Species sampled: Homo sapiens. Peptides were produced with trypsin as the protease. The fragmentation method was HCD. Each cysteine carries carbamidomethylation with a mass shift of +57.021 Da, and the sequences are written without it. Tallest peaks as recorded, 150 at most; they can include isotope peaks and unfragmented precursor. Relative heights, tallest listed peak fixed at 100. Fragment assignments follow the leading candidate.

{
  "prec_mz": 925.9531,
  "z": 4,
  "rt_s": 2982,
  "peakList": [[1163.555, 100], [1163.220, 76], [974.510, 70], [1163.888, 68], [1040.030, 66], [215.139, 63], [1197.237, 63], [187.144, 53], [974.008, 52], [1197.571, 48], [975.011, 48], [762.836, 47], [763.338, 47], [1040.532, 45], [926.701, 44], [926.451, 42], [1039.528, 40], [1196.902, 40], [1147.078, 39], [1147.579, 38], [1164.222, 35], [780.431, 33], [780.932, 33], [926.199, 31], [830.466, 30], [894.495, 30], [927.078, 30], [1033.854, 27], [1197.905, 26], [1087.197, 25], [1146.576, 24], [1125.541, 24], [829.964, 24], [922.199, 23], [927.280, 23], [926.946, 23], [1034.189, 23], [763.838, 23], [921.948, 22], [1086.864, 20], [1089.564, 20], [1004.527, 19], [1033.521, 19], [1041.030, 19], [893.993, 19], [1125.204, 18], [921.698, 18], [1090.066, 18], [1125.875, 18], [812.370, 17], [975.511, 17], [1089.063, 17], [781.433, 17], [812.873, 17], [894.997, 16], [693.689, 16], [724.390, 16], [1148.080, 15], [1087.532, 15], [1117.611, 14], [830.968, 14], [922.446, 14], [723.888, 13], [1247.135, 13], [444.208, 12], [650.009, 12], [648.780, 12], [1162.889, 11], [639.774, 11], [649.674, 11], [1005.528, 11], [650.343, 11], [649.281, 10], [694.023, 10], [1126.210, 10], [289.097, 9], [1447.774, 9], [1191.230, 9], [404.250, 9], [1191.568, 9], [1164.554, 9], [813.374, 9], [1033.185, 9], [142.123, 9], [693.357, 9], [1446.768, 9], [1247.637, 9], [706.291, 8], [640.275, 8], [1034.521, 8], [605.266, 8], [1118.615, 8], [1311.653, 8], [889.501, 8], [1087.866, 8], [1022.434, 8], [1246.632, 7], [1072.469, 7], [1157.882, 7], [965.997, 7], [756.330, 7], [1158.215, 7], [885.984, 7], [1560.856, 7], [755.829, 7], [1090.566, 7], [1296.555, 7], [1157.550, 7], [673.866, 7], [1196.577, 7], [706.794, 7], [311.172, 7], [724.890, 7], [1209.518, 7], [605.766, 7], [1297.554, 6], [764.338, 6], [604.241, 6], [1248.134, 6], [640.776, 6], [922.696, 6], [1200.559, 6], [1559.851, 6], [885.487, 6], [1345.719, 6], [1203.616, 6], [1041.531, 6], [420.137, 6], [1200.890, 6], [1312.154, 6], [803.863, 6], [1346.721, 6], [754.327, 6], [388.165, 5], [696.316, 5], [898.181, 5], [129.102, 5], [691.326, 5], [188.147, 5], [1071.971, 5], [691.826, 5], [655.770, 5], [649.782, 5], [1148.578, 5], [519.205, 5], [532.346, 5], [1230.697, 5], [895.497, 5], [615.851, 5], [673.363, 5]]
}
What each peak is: 404.250 (y4), 532.346 (y5), 889.501 (y8), 1004.527 (y9), 1117.611 (y10), 1230.697 (y11), 615.851 (y11(2+)), 1345.719 (y12), 673.363 (y12(2+)), 1446.768 (y13), 723.888 (y13(2+)), 1559.851 (y14), 780.431 (y14(2+)), 829.964 (y15(2+)), 893.993 (y16(2+)), 974.008 (y17(2+)), 649.674 (y17(3+)), 1039.528 (y18(2+)), 693.357 (y18(3+)), 1089.063 (y19(2+)), 1146.576 (y20(2+)), 1246.632 (y22(2+)), 1033.185 (y27(3+)), 1162.889 (y30(3+)), 1196.577 (y31(3+)), 215.139 (b2), 444.208 (b4), 604.241 (b5), 1209.518 (b10), 605.266 (b10(2+)), 1296.555 (b11), 648.780 (b11(2+)), 762.836 (b13(2+)), 812.370 (b14(2+)), 129.102 (y1-H2O), 885.487 (y16-NH3(2+)), 311.172 (b3-H2O), 639.774 (b11-H2O(2+)), 696.316 (b12-H2O(2+)), 754.327 (b13-NH3(2+)), 803.863 (b14-NH3(2+)), 187.144 (a2), 921.698 (precursor-NH3(4+)), 289.097 (internal CQ), 388.165 (internal CQV), 420.137 (internal MCQ), 519.205 (internal VMCQ), 188.147 (a2+i), 605.766 (b10(2+)+i), 640.275 (b11-H2O(2+)+i), 640.776 (b11-H2O(2+)+2i), 649.281 (b11(2+)+i), 649.782 (b11(2+)+2i), 650.009 (y17(3+)+i), 650.343 (y17(3+)+2i), 673.866 (y12(2+)+i), 693.689 (y18(3+)+i), 694.023 (y18(3+)+2i), 724.390 (y13(2+)+i), 724.890 (y13(2+)+2i), 763.338 (b13(2+)+i), 763.838 (b13(2+)+2i), 764.338 (b13(2+)+3i), 780.932 (y14(2+)+i), 781.433 (y14(2+)+2i), 812.873 (b14(2+)+i), 813.374 (b14(2+)+2i), 830.466 (y15(2+)+i), 830.968 (y15(2+)+2i), 885.984 (y16-NH3(2+)+i), 894.495 (y16(2+)+i), 894.997 (y16(2+)+2i), 895.497 (y16(2+)+3i), 921.948 (precursor-NH3(4+)+i), 922.199 (precursor-NH3(4+)+2i), 922.446 (precursor-NH3(4+)+3i), 974.510 (y17(2+)+i), 975.011 (y17(2+)+2i), 975.511 (y17(2+)+3i), 1005.528 (y9+i), 1033.521 (y27(3+)+i), 1033.854 (y27(3+)+2i), 1034.189 (y27(3+)+3i), 1040.030 (y18(2+)+i), 1040.532 (y18(2+)+2i), 1041.030 (y18(2+)+3i), 1089.564 (y19(2+)+i), 1090.066 (y19(2+)+2i), 1090.566 (y19(2+)+3i), 1118.615 (y10+i), 1147.078 (y20(2+)+i), 1147.579 (y20(2+)+2i), 1148.080 (y20(2+)+3i), 1247.135 (y22(2+)+i), 1247.637 (y22(2+)+2i), 1248.134 (y22(2+)+3i), 1297.554 (b11+i), 1346.721 (y12+i), 1447.774 (y13+i), 1560.856 (y14+i)
Best candidate: ITNDCPEHLESIDVMCQVLTDLIDEEVKSGIK (99%)
Modified residues: only the fixed ones; Calculated monoisotopic mass: 3699.7682 Da; Precursor error: +4.1 ppm; Share of listed intensity explained: 63%; Cleavages seen: 21 of 31; Taxon: Homo sapiens; Neutral mass: 3699.783 Da